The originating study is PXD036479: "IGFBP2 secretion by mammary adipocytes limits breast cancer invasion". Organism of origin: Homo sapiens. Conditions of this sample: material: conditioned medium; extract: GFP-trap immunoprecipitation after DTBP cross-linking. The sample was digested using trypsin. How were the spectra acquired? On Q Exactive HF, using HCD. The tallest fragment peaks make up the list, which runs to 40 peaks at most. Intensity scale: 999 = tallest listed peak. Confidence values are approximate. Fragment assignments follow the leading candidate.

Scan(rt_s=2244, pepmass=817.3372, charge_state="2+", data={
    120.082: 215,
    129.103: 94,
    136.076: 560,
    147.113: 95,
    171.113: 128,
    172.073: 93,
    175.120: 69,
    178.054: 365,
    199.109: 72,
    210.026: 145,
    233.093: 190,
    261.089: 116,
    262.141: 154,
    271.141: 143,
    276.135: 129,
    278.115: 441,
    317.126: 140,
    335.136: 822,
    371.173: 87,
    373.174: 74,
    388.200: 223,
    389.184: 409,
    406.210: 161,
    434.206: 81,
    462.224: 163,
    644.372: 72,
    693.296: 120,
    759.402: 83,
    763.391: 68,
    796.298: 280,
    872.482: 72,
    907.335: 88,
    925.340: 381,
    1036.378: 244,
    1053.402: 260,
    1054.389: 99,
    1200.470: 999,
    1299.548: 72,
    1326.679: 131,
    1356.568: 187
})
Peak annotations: 120.082 -> immonium F | 129.103 -> y1-H2O | 136.076 -> immonium Y | 147.113 -> y1 | 172.073 -> NG internal | 261.089 -> b2-NH3 | 262.141 -> y2 | 271.141 -> NGV internal | 276.135 -> FQ internal | 278.115 -> b2 | 317.126 -> b3-H2O | 335.136 -> b3 | 373.174 -> y3-H2O | 406.210 -> a4 | 434.206 -> b4 | 462.224 -> y4 | 693.296 -> y6 | 796.298 -> y7 | 907.335 -> y8-H2O | 925.340 -> y8 | 1036.378 -> y9-NH3 | 1053.402 -> y9 | 1200.470 -> y10 | 1299.548 -> y11 | 1356.568 -> y12
Leading candidate: YNGVFQECCQAEDK, 99%
Formula: C68H100N18O25S2
Calculated mass: 1632.6548 Da
Share of listed intensity explained: 73%
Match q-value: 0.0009
Protein's organism: Bos taurus
Observed mass: 1632.660 Da
Order not fixed by the main ion series: Y1-N2, C9-Q10, A11-E12